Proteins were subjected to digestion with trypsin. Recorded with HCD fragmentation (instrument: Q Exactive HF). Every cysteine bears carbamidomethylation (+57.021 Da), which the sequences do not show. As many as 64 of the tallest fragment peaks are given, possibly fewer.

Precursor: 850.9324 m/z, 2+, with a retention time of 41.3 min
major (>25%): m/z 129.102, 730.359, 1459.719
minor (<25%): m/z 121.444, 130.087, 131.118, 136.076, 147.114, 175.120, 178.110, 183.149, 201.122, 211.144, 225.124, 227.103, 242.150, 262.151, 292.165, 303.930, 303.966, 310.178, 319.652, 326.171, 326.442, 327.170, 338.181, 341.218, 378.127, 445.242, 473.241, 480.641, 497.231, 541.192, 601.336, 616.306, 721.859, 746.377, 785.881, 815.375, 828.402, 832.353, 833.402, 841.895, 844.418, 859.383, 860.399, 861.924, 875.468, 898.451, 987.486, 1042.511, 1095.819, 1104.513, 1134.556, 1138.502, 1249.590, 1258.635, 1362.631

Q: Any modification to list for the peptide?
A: No reportable modification.

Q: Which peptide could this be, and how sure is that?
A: LQPLDFKENPEQSR
Confidence in the match: very strong, 98%
Alternative assignments: none in contention

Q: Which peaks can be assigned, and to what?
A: 1459.719 [y12]; 242.150 [b2]; 1249.590 [y10]; 326.171 [internal PLD]; 987.486 [y8]; 616.306 [y5]; 473.241 [internal PLDF]; 1134.556 [y9]; 175.120 [y1]; 225.124 [b2-17]; 183.149 [internal PL-28]; 785.881 [y13-17^2+]; 211.144 [internal PL]; 262.151 [y2]; 227.103 [internal PE]; 601.336 [internal PLDFK]

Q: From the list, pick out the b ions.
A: b2.